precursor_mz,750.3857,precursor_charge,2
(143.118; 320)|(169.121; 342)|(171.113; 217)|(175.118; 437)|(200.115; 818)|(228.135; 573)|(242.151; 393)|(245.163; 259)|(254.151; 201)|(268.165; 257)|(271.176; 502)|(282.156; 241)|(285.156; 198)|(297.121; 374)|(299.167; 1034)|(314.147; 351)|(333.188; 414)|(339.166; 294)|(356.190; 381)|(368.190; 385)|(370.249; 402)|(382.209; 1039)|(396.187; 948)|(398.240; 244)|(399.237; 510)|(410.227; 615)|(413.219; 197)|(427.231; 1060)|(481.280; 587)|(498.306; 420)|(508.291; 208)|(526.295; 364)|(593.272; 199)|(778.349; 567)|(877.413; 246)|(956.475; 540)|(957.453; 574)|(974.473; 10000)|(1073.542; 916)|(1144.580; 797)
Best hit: GGIQAVPVGQMEASR (confidence 99%)
Modifications: none; Elemental formula: C62H106N20O21S; Precursor mass error: +0.4 ppm; Intensity explained: 72%; Backbone bonds with an ion: 9 of 14; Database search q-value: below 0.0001; Protein match: Amino acid ABC transporter, amino acid-binding protein/permease protein (SPD_1098, A0A0H2ZPN9); Residues: 615-629; Taxon: Streptococcus pneumoniae; Order not shown by the fragments: G1-I3, G9-Q10, M11-E12, A13-S14
Fragment assignments:
* 143.12 = int. GI-CO
* 171.11 = int. GI
* 175.12 = y1
* 228.14 = b3
* 242.15 = int. IQ
* 254.15 = int. PVG
* 268.17 = int. AVP
* 285.16 = int. VGQ
* 333.19 = y3
* 339.17 = b4-NH3
* 356.19 = b4
* 382.21 = int. PVGQ
* 399.24 = a5
* 427.23 = b5
* 498.31 = a6
* 508.29 = b6-H2O
* 526.30 = b6
* 593.27 = y5
* 778.35 = y7
* 877.41 = y8
* 957.45 = y9-NH3
* 974.47 = y9
* 1073.54 = y10
* 1144.58 = y11

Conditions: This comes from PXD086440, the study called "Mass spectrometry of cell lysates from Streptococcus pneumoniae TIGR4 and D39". The study covers Streptococcus pneumoniae TIGR4 and Streptococcus pneumoniae D39. Sample details: strain: TIGR4; genotype: wild type; material: cell lysate; extract: size-exclusion fractions 4-5, >10 kDa, SDS-PAGE band. The proteins were cleaved with trypsin. Which instrument? Q Exactive HF.